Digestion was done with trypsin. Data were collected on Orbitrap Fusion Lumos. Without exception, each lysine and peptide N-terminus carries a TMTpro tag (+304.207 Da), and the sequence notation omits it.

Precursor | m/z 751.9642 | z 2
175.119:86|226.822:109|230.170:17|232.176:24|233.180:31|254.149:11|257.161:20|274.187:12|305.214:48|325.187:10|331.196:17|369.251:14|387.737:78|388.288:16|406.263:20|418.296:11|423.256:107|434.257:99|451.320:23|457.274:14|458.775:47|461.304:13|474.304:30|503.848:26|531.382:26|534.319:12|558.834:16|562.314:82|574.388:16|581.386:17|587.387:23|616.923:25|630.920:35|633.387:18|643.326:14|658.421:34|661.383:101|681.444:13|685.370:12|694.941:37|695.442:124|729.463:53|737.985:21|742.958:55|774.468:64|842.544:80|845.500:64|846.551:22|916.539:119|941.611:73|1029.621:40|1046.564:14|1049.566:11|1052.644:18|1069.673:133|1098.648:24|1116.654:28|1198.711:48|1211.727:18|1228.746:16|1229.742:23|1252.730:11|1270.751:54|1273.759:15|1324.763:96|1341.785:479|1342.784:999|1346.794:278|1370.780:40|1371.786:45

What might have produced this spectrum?
- EQVLAAISLVR | confident

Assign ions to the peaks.
175.119 y1, 257.161 y2-NH3, 274.187 y2, 305.214 whole tag, 369.251 int(LAAI), 406.263 a1, 434.257 b1, 457.274 y4-NH3, 474.304 y4, 534.319 a2, 562.314 b2, 587.387 y5, 633.387 a3, 658.421 y6, 661.383 b3, 729.463 y7, 742.958 precursor-H2O(2+), 774.468 b4, 842.544 y8, 845.500 b5, 916.539 b6, 941.611 y9, 1029.621 b7, 1052.644 y10-NH3, 1069.673 y10, 1098.648 b8-H2O, 1116.654 b8, 1211.727 b9-H2O, 1229.742 b9

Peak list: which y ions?
y1, y2, y4, y5, y6, y7, y8, y9 and y10.

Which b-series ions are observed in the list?
b1, b2, b3, b4, b5, b6, b7, b8 and b9.